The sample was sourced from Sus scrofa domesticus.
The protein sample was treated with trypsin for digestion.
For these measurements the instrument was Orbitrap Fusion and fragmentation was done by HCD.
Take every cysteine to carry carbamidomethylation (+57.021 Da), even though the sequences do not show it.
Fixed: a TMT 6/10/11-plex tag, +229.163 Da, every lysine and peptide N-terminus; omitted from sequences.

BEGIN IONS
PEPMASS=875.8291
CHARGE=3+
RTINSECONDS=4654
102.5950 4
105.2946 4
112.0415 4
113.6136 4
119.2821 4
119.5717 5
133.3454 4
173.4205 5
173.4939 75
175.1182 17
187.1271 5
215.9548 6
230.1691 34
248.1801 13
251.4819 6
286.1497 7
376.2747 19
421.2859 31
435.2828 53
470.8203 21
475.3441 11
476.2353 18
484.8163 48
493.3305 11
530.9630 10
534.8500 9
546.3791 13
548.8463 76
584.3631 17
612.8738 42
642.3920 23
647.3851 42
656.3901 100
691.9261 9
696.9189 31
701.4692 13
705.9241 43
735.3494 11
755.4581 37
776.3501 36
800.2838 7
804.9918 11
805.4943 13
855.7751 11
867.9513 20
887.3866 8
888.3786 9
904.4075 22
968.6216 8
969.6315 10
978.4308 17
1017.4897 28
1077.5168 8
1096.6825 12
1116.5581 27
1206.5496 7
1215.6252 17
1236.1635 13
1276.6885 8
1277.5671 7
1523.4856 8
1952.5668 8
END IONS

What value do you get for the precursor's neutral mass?
Computed: 2624.465 Da. Method: (m/z − 1.00728) × 3.

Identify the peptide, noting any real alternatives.
KNPAVQAGSVVVLQGGEETQR
Confidence in the match: 99%
Alternatives: none in contention

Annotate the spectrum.
y1 = 175.1182, y7 = 776.3501, y8 = 904.4075, y9 = 1017.4897, y10 = 1116.5581, y11 = 1215.6252, b2 = 701.4692, b4++ = 435.2828, b5 = 968.6216, b5++ = 484.8163, b6 = 1096.6825, b6++ = 548.8463, b7++ = 584.3631, b8++ = 612.8738, b9++ = 656.3901, b10++ = 705.9241, b11++ = 755.4581, b12++ = 804.9918, y2-NH3 = 286.1497, y8-NH3 = 887.3866, b9-H2O++ = 647.3851, b10-H2O++ = 696.9189, whole tag = 230.1691, b12++ isotope = 805.4943, b5 isotope = 969.6315
Looks chimeric with: MDSTANEVEAVK, charge 2, m/z 876.47; its peaks: y1 = 376.2747, y2 = 475.3441, b2 = 476.2353, y3 = 546.3791, b5 = 735.3494, b7 = 978.4308, b9 = 1206.5496, y10 = 1276.6885